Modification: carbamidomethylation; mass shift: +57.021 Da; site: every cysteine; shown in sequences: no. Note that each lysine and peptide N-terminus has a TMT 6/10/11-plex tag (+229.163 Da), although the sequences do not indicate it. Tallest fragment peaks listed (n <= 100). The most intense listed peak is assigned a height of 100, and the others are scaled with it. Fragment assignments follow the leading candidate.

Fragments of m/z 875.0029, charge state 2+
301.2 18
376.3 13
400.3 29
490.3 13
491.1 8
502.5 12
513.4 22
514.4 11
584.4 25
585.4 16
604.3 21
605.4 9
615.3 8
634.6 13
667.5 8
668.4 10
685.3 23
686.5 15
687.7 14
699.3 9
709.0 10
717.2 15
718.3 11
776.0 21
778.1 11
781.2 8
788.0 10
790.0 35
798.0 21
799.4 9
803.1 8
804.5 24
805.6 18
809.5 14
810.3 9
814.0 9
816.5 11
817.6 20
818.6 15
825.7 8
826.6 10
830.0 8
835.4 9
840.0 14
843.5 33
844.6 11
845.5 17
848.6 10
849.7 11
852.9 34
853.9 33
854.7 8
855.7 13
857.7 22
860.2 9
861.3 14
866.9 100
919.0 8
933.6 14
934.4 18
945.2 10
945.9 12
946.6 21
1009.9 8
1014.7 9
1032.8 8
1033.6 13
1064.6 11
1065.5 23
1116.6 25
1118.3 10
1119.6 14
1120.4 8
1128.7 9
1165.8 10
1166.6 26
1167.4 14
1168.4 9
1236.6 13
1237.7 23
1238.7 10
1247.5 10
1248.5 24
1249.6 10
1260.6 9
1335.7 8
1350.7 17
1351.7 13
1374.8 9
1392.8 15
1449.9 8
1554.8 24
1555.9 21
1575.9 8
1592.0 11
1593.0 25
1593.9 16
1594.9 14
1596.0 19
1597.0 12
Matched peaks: y1+ +K (376.3) | y3+ +GG (490.3) | y4+ +N (604.3) | y6+ +SL (804.5) | y7+ +E (933.6) | y8+ +M (1064.6) | y10+ +AT (1236.6) | b1+ +A (301.2) | b2+ +V (400.3) | b3+ +L (513.4) | b4+ +A (584.4) | b6+ +TM (816.5) | b5-H2O+ (667.5) | precursor-NH3++ (866.9) | y4+ iso1 (605.4)
Possible identities:
1. AVLATMESLNGGK - 99%
Molecular formula: C70[13C]8H135N17[15N]2O23S | Calculated mass: 1747.9908 Da | Share of listed intensity explained: 22% | Bond coverage: 10 of 12 | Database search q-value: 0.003 | From protein: Retinal dehydrogenase 2 (ALDH1A2, O94788) | Organism: Homo sapiens | Order taken from the database: S8-L9

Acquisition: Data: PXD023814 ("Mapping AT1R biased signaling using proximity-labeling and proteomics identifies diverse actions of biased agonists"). The specimen is from Homo sapiens. Experimental condition: material: cells (streptavidin-enriched proximity-labeled proteins); genotype: doxycycline-inducible AT1R-APEX overexpression; extract: biotin-streptavidin enrichment; method: TMT multiplexed labeling, Orbitrap. The digesting enzyme was trypsin. Fragmentation: CID. Fragment tolerance: 0.5 m/z.